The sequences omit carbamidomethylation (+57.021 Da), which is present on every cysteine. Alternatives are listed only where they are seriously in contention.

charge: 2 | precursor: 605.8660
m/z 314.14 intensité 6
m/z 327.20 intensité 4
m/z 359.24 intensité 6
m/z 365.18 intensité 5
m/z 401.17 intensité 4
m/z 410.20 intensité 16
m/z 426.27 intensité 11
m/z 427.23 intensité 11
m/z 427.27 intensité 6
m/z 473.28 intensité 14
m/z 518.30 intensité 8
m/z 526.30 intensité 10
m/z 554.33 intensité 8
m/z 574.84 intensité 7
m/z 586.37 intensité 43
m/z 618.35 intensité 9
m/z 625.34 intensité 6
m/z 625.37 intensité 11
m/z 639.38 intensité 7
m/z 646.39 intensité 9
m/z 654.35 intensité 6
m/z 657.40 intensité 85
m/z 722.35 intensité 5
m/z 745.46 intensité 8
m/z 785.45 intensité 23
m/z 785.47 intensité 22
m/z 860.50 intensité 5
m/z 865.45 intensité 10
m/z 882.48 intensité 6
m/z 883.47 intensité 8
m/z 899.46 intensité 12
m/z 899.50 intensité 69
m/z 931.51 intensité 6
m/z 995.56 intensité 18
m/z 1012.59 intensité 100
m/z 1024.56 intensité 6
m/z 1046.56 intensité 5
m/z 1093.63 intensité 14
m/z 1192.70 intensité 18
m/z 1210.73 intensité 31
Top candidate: VVINQAINALR - very strong
Modified residues: none
Molecular formula: C53H95N17O15
Precursor error: -1.6 ppm
Explained intensity: 67%
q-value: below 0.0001
Source protein: Cystine-binding protein (CCNA_01508, A0A0H3C890)
Species: Caulobacter vibrioides
Measured neutral mass: 1209.717 Da
Order not shown by the fragments: A9-R11
Identified fragments:
m/z 314.14 intensité 6 (internal-NQA)
m/z 327.20 intensité 4 (unknown)
m/z 359.24 intensité 6 (y3)
m/z 365.18 intensité 5 (unknown)
m/z 401.17 intensité 4 (unknown)
m/z 410.20 intensité 16 (unknown)
m/z 426.27 intensité 11 (b4)
m/z 427.23 intensité 11 (internal-INQA)
m/z 427.27 intensité 6 (unknown)
m/z 473.28 intensité 14 (y4)
m/z 518.30 intensité 8 (unknown)
m/z 526.30 intensité 10 (unknown)
m/z 554.33 intensité 8 (b5)
m/z 574.84 intensité 7 (unknown)
m/z 586.37 intensité 43 (y5)
m/z 618.35 intensité 9 (unknown)
m/z 625.34 intensité 6 (unknown)
m/z 625.37 intensité 11 (b6)
m/z 639.38 intensité 7 (unknown)
m/z 646.39 intensité 9 (unknown)
m/z 654.35 intensité 6 (unknown)
m/z 657.40 intensité 85 (y6)
m/z 722.35 intensité 5 (unknown)
m/z 745.46 intensité 8 (unknown)
m/z 785.45 intensité 23 (unknown)
m/z 785.47 intensité 22 (y7)
m/z 860.50 intensité 5 (unknown)
m/z 865.45 intensité 10 (unknown)
m/z 882.48 intensité 6 (y8-NH3)
m/z 883.47 intensité 8 (unknown)
m/z 899.46 intensité 12 (unknown)
m/z 899.50 intensité 69 (y8)
m/z 931.51 intensité 6 (unknown)
m/z 995.56 intensité 18 (y9-NH3)
m/z 1012.59 intensité 100 (y9)
m/z 1024.56 intensité 6 (unknown)
m/z 1046.56 intensité 5 (unknown)
m/z 1093.63 intensité 14 (unknown)
m/z 1192.70 intensité 18 (unknown)
m/z 1210.73 intensité 31 (parent)

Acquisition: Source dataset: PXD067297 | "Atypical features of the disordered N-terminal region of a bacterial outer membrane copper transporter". Sample source (organism): Caulobacter vibrioides NA1000. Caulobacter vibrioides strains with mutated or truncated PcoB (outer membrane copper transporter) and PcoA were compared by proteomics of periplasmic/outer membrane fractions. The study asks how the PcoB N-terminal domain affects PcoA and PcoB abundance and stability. Conditions of this sample: strain: NA1000; medium: PYE. Proteins were proteolysed with trypsin. Recorded on timsTOF Pro.